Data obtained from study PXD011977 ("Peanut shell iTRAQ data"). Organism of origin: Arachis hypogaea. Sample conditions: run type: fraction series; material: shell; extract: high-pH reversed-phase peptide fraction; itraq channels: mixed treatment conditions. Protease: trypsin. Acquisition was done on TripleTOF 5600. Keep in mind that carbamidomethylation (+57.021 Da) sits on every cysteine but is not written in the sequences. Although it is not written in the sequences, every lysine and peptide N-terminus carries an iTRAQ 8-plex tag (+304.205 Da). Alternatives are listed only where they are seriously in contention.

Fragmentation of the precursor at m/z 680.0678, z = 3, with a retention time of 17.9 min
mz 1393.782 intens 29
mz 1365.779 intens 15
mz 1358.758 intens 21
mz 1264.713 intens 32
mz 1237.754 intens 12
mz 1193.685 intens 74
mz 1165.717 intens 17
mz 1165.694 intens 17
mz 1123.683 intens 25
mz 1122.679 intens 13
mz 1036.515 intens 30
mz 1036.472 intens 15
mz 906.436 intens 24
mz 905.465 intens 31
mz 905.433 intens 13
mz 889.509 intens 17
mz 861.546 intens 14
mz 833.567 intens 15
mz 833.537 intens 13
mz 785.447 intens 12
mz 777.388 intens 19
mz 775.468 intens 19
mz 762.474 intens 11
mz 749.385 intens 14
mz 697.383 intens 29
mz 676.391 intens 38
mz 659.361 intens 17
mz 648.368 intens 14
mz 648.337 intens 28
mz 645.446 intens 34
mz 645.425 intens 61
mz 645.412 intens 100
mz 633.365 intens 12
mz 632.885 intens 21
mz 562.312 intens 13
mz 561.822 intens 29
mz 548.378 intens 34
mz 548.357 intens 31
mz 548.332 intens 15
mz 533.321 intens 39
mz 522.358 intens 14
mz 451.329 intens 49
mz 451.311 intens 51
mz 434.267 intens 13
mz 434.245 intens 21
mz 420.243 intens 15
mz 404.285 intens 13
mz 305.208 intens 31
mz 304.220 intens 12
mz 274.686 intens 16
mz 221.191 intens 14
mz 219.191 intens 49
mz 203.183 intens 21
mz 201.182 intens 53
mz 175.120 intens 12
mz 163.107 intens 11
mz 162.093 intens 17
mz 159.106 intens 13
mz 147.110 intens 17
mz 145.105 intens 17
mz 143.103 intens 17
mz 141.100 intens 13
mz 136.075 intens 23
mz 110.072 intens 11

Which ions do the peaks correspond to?
274.686 -> y2(2+), 305.208 -> intact tag, 451.311 -> y1, 533.321 -> b7(2+), 548.378 -> y2, 561.822 -> b8(2+), 645.425 -> y3, 697.383 -> b11(2+), 762.474 -> b4, 785.447 -> b13-H2O(2+), 861.546 -> b5, 1122.679 -> b8, 1165.694 -> a9, 1193.685 -> b9, 1264.713 -> b10, 1365.779 -> a11, 1393.782 -> b11

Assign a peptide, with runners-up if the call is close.
RLTSVFGGAAEPPK (0.99)

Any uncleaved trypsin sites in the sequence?
Cleavage did not occur after R1; the total is 1.

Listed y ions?
y1, y2 and y3.